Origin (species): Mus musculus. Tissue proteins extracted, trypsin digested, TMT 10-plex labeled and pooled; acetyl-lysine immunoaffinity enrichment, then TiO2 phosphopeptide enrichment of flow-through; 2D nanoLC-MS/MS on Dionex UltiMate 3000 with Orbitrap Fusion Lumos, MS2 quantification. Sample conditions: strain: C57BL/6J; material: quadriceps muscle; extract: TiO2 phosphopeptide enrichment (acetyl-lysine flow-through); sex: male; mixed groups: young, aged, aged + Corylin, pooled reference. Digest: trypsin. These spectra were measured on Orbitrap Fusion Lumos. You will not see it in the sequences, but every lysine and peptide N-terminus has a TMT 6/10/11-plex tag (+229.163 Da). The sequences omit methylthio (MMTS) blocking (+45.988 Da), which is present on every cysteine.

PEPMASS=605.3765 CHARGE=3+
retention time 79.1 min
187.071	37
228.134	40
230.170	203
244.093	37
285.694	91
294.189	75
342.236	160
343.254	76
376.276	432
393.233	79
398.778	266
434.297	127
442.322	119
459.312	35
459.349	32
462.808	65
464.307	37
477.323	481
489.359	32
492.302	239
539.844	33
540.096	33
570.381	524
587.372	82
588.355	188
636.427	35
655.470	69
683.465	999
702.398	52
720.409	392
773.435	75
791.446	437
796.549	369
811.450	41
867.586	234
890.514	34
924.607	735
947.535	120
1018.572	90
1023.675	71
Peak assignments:
m/z 376.28: y1
m/z 477.32: y2
m/z 720.41: y4
m/z 791.45: y5
m/z 890.51: y6
m/z 947.54: y7
m/z 1018.57: y8
m/z 343.25: b1
m/z 442.32: b2
m/z 570.38: b3
m/z 683.47: b4
m/z 796.55: b5
m/z 867.59: b6
m/z 924.61: b7
m/z 1023.68: b8
m/z 459.31: y2-H2O
m/z 587.37: y3-H2O
m/z 588.36: y3-NH3
m/z 294.19: y3-H2O 2+
m/z 702.40: y4-H2O
m/z 773.44: y5-H2O
m/z 655.47: a4
m/z 187.07: int. AD
m/z 228.13: int. VQ
m/z 244.09: int. DQ
m/z 230.17: tag ion
Proposed peptides:
1. IVQLLAGVADQTK | 0.99
Mods: only the fixed ones | Chemical formula: C76[13C]8H146N18[15N]2O23 | Calculated monoisotopic mass: 1813.1079 Da | Precursor error: -0.1 ppm | Share of listed intensity explained: 83% | Bond coverage: 11 of 12 | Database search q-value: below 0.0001 | From protein: Electrogenic aspartate/glutamate antiporter SLC25A12, mitochondrial (Slc25a12, Q8BH59) | Position in protein: 56-68 | Organism: Mus musculus | Precursor neutral mass: 1813.108 Da